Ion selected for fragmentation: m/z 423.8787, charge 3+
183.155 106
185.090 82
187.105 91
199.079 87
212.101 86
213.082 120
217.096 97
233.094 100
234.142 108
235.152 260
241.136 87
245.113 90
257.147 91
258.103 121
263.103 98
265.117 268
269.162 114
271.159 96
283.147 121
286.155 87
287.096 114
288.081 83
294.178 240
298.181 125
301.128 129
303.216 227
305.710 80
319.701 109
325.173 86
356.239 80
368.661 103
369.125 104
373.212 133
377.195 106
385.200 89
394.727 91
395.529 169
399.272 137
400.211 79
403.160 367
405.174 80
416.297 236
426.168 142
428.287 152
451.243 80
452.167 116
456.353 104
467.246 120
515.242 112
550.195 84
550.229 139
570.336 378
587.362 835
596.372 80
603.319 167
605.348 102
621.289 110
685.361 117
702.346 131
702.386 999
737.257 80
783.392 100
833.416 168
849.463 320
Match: QEYFDGNLKR, 99%
Mods: none
Formula: C56H84N16O18
Intensity explained: 42%
Bond coverage: 6 of 9
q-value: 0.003
From protein: Protein disulfide-isomerase A3 (Pdia3, P11598)
Protein positions: 354-363
Precursor neutral mass: 1268.614 Da
Matched peaks: 258.103: b2, 287.096: int DGN, 303.216: y2, 399.272: y3-NH3, 403.160: b3-H2O, 416.297: y3, 426.168: int YFD, 550.229: b4-H2O, 570.336: y5-NH3, 587.362: y5, 685.361: y6-NH3, 702.386: y6, 849.463: y7

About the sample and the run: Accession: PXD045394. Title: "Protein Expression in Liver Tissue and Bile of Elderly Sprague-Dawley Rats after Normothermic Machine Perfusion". Origin (species): Rattus norvegicus. Conditions of this sample: strain: Sprague-Dawley; material: liver tissue. Proteins were subjected to digestion with trypsin. Acquisition was done on impact II.